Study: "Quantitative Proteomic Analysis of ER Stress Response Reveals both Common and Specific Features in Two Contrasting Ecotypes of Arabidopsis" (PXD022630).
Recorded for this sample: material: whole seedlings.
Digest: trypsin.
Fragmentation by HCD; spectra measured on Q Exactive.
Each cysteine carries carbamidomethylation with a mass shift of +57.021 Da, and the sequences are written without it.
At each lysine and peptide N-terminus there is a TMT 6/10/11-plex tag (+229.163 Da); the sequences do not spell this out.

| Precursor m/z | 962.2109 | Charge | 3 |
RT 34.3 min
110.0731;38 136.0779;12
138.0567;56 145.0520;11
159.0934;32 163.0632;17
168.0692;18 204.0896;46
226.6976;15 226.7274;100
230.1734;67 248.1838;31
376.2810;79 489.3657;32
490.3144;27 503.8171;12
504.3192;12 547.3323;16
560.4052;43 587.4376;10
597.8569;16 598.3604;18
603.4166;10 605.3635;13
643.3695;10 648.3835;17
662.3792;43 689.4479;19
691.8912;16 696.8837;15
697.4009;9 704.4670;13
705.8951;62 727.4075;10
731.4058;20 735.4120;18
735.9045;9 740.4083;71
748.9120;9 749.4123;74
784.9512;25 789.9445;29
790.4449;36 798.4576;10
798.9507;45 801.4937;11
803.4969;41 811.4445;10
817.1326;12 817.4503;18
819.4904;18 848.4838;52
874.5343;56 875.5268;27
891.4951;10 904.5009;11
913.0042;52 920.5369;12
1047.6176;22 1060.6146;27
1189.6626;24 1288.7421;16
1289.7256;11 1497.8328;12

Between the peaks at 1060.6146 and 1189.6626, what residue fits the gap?
For a gap of 129.0480, the match is glutamate (E), with residue mass 129.0426.

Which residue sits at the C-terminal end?
Lysine, written K.

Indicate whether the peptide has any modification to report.
No, none to report.

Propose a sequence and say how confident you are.
KYQQSTESSVVEWANEALK
Estimated confidence: almost certain, 99%

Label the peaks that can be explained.
376.2810 y1
489.3657 y2
560.4052 y3
689.4479 y4
803.4969 y5
874.5343 y6
1060.6146 y7
1189.6626 y8
587.4376 b1
503.8171 b4^2
547.3323 b5^2
597.8569 b6^2
662.3792 b7^2
705.8951 b8^2
749.4123 b9^2
798.9507 b10^2
848.4838 b11^2
913.0042 b12^2
696.8837 b8-18^2
740.4083 b9-18^2
789.9445 b10-18^2
136.0779 immonium Y
159.0934 immonium W
230.1734 intact tag
504.3192 b4^2 13C
598.3604 b6^2 13C
790.4449 b10-18^2 13C
875.5268 y6 13C